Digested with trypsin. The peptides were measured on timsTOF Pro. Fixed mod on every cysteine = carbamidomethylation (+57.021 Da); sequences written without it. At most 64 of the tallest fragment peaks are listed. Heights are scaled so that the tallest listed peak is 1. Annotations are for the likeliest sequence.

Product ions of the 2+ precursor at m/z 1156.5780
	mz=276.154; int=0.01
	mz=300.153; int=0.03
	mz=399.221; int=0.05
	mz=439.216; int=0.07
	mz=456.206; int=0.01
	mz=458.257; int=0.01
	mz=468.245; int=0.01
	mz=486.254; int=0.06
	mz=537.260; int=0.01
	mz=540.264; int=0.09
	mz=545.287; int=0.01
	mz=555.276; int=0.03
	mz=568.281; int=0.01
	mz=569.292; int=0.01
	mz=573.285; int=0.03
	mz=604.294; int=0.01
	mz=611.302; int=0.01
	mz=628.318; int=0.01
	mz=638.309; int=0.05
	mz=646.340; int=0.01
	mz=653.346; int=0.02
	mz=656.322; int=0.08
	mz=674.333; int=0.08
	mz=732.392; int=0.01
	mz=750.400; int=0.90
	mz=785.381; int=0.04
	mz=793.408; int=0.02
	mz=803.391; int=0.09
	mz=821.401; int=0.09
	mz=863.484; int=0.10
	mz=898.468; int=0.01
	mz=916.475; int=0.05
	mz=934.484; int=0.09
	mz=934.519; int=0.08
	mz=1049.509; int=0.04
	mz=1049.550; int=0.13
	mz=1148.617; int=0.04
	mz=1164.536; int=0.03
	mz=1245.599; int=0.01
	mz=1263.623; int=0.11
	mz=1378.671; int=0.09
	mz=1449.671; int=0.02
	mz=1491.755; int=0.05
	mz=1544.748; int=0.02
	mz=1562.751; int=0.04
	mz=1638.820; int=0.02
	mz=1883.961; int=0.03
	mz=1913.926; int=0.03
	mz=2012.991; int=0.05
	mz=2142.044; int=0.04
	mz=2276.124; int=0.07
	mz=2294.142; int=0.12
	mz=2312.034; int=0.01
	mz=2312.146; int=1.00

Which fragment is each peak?
276.154 y2, 439.216 y3, 540.264 y4, 653.346 y5, 750.400 y6, 863.484 y7, 934.519 y8, 1049.550 y9, 1148.617 y10, 1378.671 y12, 1491.755 y13, 1638.820 y14, 1913.926 y17, 2012.991 y18, 2142.044 y19, 300.153 b3, 399.221 b4, 486.254 b5, 573.285 b6, 674.333 b7, 821.401 b8, 934.484 b9, 1049.509 b10, 1164.536 b11, 1449.671 b14, 1562.751 b15, 732.392 y6-H2O, 468.245 b5-H2O, 555.276 b6-H2O, 656.322 b7-H2O, 803.391 b8-H2O, 916.475 b9-H2O, 1245.599 b12-H2O, 1544.748 b15-H2O, 458.257 a5, 545.287 a6, 646.340 a7, 793.408 a8, 2312.146 parent, 604.294 internal-PLTYE

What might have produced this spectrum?
GLEVSSTFLDDVDALPLTYEK [confident]

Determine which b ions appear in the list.
b3, b4, b5, b6, b7, b8, b9, b10, b11, b14 and b15.

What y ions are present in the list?
y2, y3, y4, y5, y6, y7, y8, y9, y10, y12, y13, y14, y17, y18 and y19.